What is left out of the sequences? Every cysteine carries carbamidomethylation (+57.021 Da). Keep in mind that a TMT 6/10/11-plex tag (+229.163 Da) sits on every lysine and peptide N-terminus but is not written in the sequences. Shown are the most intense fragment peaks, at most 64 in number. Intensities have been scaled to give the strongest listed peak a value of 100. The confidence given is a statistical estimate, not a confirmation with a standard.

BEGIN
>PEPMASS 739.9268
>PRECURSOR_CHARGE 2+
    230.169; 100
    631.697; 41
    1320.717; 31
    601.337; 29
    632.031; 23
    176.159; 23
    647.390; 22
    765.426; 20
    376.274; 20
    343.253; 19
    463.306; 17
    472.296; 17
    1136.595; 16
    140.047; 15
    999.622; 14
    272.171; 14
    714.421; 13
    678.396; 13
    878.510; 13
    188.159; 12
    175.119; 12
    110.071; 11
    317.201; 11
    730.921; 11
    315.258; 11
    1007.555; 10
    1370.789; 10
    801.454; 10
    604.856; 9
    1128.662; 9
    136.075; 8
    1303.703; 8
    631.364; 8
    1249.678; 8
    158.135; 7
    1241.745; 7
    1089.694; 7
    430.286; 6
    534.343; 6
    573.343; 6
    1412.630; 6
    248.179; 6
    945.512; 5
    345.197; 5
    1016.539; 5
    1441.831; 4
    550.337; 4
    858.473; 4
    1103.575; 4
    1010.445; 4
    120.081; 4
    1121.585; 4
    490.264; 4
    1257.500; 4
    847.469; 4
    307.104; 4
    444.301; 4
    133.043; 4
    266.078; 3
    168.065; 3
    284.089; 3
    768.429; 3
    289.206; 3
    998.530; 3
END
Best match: LEEISGSASK
P(correct): 0.99
Mods: only the fixed ones
Calculated monoisotopic mass: 1477.8394 Da
Error: -0.2 ppm
Intensity explained: 48%
Bonds covered: 9 of 9
From protein: Dynein axonemal heavy chain 7 (NEMVEDRAFT_v1g246369, A7SNG1)
Precursor neutral mass: 1477.839 Da
Stretches of unproven order: none
Fragment matches: tag ion 230.169 | a1 315.258 | b1 343.253 | y1 376.274 | a2 444.301 | y2 463.306 | b2 472.296 | y3 534.343 | a3 573.343 | b3 601.337 | y5 678.396 | b4 714.421 | precursor-H2O++ 730.921 | y6 765.426 | b5 801.454 | b6 858.473 | y7 878.510 | b7 945.512 | b8-H2O 998.530 | y8 1007.555 | b8 1016.539 | b9 1103.575 | y9 1136.595

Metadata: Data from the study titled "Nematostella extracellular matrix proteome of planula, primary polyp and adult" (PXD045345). Sample: Nematostella vectensis. Conditions of this sample: material: decellularized mesoglea (extracellular matrix). For digestion, trypsin was used. Measured on Q Exactive.